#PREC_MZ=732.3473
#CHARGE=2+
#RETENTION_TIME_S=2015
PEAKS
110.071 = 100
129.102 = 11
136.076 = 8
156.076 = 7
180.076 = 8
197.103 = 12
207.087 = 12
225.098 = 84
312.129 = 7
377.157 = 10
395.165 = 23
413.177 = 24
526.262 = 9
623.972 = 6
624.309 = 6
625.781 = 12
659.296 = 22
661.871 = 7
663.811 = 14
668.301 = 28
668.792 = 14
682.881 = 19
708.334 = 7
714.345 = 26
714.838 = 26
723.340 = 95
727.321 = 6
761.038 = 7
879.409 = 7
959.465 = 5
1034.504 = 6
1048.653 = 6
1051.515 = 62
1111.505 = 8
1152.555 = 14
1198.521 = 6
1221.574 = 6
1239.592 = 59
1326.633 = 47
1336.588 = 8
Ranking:
  HSSTPNSSEFSRK [high]
Formula: C60H94N20O23 | Calculated mass: 1462.6801 Da | Precursor error: -0.0 ppm | Backbone bonds with an ion: 5 of 12 | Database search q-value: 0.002 | Organism: Homo sapiens | Observed mass: 1462.680 Da
Peaks accounted for: 110.07: imm. H, 723.34: precursor-H2O++, 225.10: b2+, 1051.52: y9+, 1239.59: y11+, 1326.63: y12+, 413.18: b4+, 395.17: b4-H2O+, 659.30: b12++, 1152.56: y10+, 663.81: y12++, 207.09: b2-H2O+, 197.10: a2+, 129.10: y1-H2O+, 526.26: y9++, 312.13: b3+, 1221.57: y11-H2O+

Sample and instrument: Species listed for the study: Homo sapiens and Mus musculus. Protease: trypsin. MS/MS acquired on Q Exactive.